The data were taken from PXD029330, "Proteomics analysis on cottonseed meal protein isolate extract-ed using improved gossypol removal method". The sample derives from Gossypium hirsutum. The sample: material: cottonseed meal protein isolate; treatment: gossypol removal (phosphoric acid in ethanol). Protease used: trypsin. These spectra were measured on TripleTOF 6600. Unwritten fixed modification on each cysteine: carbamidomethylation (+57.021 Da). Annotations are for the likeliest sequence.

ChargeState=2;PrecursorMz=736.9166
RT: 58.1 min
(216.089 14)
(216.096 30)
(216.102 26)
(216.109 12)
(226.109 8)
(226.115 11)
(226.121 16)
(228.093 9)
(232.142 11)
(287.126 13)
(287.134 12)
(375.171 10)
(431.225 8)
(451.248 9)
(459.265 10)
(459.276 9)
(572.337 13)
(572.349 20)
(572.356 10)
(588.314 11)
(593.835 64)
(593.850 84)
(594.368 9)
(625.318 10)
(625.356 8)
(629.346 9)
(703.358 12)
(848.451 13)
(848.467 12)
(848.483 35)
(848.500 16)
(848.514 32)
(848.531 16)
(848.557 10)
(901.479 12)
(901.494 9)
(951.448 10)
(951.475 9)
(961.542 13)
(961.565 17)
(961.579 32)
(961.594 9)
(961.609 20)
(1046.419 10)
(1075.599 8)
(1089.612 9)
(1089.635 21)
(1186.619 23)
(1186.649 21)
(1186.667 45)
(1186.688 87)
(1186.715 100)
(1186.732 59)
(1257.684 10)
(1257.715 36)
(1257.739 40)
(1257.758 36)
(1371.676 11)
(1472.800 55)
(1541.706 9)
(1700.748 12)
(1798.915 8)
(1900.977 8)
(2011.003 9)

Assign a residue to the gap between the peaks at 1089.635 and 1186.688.
Observed difference: 97.053. Matching residue: proline (P). Residue mass: 97.053.

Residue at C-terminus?
R, that is, arginine.

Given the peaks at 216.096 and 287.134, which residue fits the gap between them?
Peak-to-peak difference 71.038; matches alanine (A), residue mass 71.037.

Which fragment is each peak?
232.142	y2 +GR
459.265	y4 +VQ
572.349	y5 +I
848.500	y7 +LY
961.579	y8 +L
1089.635	y9 +Q
1186.688	y10 +P
593.850	y10^2
1257.739	y11 +A
216.096	b2 +TN
287.134	b3 +A
625.318	b6 +PQL
901.479	b8 +LY

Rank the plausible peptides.
TNAPQLLYIVQGR
Estimated confidence: 99%

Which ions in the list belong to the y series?
y2, y4, y5, y7, y8, y9, y10 and y11.

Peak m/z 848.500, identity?
m/z 848.500 is y7: the last 7 residues (LYIVQGR), charge 1+.